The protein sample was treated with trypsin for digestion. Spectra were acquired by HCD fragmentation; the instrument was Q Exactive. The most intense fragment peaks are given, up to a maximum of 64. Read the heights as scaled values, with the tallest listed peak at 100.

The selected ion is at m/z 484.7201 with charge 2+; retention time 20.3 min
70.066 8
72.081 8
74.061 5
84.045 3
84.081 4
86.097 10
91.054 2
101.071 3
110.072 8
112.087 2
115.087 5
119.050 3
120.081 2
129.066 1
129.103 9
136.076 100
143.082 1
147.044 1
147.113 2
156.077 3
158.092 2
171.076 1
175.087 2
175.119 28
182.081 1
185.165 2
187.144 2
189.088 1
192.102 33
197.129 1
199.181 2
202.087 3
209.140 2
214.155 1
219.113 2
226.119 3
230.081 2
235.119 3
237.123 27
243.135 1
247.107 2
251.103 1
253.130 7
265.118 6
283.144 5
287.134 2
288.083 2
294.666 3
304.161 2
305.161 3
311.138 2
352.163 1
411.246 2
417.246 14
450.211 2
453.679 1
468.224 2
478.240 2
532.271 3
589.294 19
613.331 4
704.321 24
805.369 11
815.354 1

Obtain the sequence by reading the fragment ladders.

The precursor is at m/z 484.7201, its charge is 2+, and its neutral mass is 967.426 Da.

Beginning at water plus a proton (19.018), read the y ions from the C-terminus:
y1 175.119: +156.101 = R
y2 304.161: +129.042 = E
y3 417.246: +113.085 = L/I
y4 532.271: +115.025 = D
y5 589.294: +57.023 = G
y6 704.321: +115.027 = D
y7 805.369: +101.048 = T
Delta mass, final y ion to intact peptide (MH+): 163.06 = Y

The peptide in the match is YTDGDLER, at 967.425 Da by calculation. Note that the steps do not separate L from I.

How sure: 0.99
Annotated peaks:
y1 +R: 175.119
y2 +E: 304.161
y3 +L: 417.246
y4 +D: 532.271
y5 +G: 589.294
y6 +D: 704.321
y7 +T: 805.369
b2 +YT: 265.118
y1-NH3: 158.092
y2-NH3: 287.134
b2-H2O: 247.107
a2: 237.123
internal LE: 243.135
internal DGD: 288.083
imm T: 74.061
imm E-H2O: 84.045
imm L/I: 86.097
imm R-NH3: 112.087
imm Y: 136.076